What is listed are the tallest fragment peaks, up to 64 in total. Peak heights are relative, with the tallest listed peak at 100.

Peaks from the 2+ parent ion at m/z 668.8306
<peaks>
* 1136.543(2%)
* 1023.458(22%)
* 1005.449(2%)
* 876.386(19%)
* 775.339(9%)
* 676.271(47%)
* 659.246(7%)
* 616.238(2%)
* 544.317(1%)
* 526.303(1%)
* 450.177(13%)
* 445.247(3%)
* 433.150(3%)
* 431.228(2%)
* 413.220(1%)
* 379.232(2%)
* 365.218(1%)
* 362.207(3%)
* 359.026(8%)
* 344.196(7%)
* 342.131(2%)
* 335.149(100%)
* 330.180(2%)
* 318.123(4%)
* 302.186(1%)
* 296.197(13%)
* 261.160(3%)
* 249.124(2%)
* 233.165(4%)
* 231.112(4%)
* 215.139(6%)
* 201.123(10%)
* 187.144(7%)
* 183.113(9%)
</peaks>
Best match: VTIFTVPEN(+0.98)C(+57.02)R [near certain]
PTMs: deamidation on N9 and carbamidomethylation on C10
Monoisotopic mass: 1335.6493 Da
Error: -2.0 ppm
Cleavages seen: 7 of 10
Protein's organism: Homo sapiens
Measured neutral mass: 1335.647 Da
Ion assignments: b2-H2O 183.113; TI-CO internal 187.144; b2 201.123; TI internal 215.139; FT-H2O internal 231.112; IF-CO internal 233.165; FT internal 249.124; IF internal 261.160; b3-H2O 296.197; y2-NH3 318.123; y2 335.149; PEN(+0.98) internal 342.131; TIF-H2O internal 344.196; TIF internal 362.207; y3-NH3 433.150; FTVP internal 445.247; y3 450.177; b5-H2O 544.317; y5-NH3 659.246; y5 676.271; y6 775.339; y7 876.386; y8-H2O 1005.449; y8 1023.458; y9 1136.543

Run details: Sample: Homo sapiens. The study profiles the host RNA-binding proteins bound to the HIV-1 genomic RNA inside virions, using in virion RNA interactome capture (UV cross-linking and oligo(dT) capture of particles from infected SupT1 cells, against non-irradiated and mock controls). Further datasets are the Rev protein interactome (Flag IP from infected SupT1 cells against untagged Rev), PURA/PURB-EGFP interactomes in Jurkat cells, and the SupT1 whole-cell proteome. Experimental condition: strain: SupT1; material: virion RNA interactome capture eluate (oligo(dT) capture of purified viral particles). Protease: trypsin. Instrument used: Q Exactive. Fragments with a clear isotope pattern were recalculated as singly charged ions.